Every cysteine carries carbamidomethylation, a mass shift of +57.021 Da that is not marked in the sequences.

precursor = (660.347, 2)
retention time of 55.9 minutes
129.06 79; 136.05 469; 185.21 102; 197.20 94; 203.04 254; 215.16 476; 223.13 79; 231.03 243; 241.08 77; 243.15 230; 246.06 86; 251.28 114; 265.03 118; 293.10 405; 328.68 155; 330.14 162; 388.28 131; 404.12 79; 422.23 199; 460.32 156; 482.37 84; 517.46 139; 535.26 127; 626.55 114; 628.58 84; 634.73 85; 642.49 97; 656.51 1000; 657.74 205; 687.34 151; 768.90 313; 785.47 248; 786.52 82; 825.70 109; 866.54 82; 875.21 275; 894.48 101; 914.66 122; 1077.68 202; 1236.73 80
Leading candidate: EIYEEPVTLAR (very high)
Mods: none
Molecular formula: C59H94N14O20
Explained intensity: 47%
Bond coverage: 6 of 10
Fragment assignments:
mz,ion
246.06,y2
460.32,y4
656.51,y6
328.68,y6²⁺
785.47,y7
914.66,y8
1077.68,y9
243.15,b2
535.26,b4
388.28,b3-H2O
215.16,a2
136.05,imm. Y
786.52,y7 M+1

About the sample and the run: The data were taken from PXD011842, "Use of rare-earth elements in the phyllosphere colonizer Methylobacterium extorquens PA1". Organism(s): Methylorubrum extorquens PA1. Cleaved with trypsin. Note that the data were acquired on Orbitrap Fusion with HCD fragmentation. Low-resolution MS/MS; allow 0.5 m/z on fragment masses.